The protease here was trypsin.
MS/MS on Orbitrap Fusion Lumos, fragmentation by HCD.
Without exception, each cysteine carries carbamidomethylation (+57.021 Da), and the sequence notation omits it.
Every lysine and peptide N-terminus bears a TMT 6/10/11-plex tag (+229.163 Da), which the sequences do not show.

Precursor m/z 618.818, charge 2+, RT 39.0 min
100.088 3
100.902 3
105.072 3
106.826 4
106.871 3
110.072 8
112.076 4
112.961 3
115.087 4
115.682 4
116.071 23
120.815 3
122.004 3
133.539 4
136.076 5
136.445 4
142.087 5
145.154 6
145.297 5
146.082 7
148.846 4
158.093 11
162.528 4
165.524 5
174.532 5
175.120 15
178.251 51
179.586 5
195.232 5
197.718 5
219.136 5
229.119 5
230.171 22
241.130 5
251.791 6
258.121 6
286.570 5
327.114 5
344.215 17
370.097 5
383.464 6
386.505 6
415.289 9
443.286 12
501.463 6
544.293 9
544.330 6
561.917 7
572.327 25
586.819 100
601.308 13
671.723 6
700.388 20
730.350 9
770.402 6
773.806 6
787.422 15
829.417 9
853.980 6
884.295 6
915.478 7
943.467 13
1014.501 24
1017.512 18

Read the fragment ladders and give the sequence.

The precursor ion (m/z 618.818, charge 2+) has a neutral mass of 1235.621 Da.

b ions: N-terminus first, starting mass one proton (1.007):
b1 344.215: +343.208 = N with the terminal +229.16
b2 443.286: +99.071 = V
b3 572.327: +129.041 = E
b4 700.388: +128.061 = Q
b5 787.422: +87.034 = S
b6 915.478: +128.056 = Q
Difference between MH+ less water and the last b ion: 303.14 = a gap that fits M(+15.99) + R (order open)

Sequence with mass gaps: NVEQSQ[gap 303.14].

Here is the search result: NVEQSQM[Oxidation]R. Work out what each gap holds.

M[Oxidation]R accounts for the 303.14 gap (calc. 303.137).
Whole peptide: calculated 1235.613 Da, measured 1235.621.

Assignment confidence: 99%
Interpreted peaks: precursor-CH4SO(2+) (586.819) | b3 (572.327) | tag ion (230.171) | b4 (700.388) | b1 (344.215) | b5 (787.422) | y1 (175.120) | y5-CH4SO (601.308) | b2 (443.286) | y1-NH3 (158.093) | a2 (415.289) | y7-CH4SO (829.417) | y6-CH4SO (730.350) | b6 (915.478) | a3 (544.330)